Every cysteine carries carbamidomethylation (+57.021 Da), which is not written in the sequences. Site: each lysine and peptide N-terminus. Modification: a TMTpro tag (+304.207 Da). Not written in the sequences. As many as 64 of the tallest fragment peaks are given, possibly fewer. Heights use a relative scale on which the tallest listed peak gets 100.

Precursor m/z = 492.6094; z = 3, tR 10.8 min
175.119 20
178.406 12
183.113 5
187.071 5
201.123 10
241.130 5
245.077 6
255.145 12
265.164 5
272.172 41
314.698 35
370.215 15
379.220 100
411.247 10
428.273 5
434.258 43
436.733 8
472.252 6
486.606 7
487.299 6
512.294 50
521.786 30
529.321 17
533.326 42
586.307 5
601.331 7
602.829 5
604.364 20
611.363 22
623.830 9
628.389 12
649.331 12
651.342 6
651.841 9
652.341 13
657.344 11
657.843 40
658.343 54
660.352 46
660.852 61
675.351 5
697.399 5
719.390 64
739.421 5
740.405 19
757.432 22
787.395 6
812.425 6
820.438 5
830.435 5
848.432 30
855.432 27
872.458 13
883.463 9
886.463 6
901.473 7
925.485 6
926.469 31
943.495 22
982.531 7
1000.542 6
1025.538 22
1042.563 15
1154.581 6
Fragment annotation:
ion	m/z
y1 +R	175.12
y2 +P	272.17
y3 +R	428.27
y4 +T	529.32
y4^2+	265.16
y5 +V	628.39
y5^2+	314.70
y6 +E	757.43
y6^2+	379.22
y7 +D	872.46
y7^2+	436.73
y8 +A	943.50
y8^2+	472.25
y9 +V	1042.56
y9^2+	521.79
b1 +E	434.26
b2 +V	533.33
b3 +A	604.36
b4 +D	719.39
b5 +E	848.43
b8^2+ +VTR	602.83
y2-NH3	255.15
y3-NH3	411.25
y4-NH3	512.29
y5-NH3	611.36
y6-H2O	739.42
y6-NH3	740.41
y6-H2O^2+	370.22
y7-NH3	855.43
y8-H2O	925.49
y8-NH3	926.47
y9-NH3	1025.54
a5	820.44
prec-H2O^3+	486.61
internal VT-H2O	183.11
internal AD	187.07
internal VT	201.12
internal DE	245.08
Best hit: EVADEVTRPR 0.99
Molecular formula: C56[13C]7H107N17[15N]2O21; Calculated monoisotopic mass: 1474.8064 Da; Mass error: -0.1 ppm; Matched intensity: 69%; Backbone bonds with an ion: 9 of 9; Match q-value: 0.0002; Protein's organism: Homo sapiens; Neutral mass: 1474.806 Da

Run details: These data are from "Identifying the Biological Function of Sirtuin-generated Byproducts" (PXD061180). The analysed material came from Homo sapiens. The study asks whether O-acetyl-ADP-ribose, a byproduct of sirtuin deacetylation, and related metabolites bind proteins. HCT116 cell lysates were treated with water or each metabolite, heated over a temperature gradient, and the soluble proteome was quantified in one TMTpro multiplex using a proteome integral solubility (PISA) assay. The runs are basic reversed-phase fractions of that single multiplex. The sample: strain: HCT116; material: cell lysate; extract: soluble fraction after 48-58 °C heat gradient; multiplexed treatments: water control, O-acetyl-ADP-ribose, ADP-ribose, nicotinamide, NAD, AMP (1 mM each). The enzyme used for digestion was trypsin. Fragment spectra were generated by HCD and measured on Orbitrap Fusion Lumos.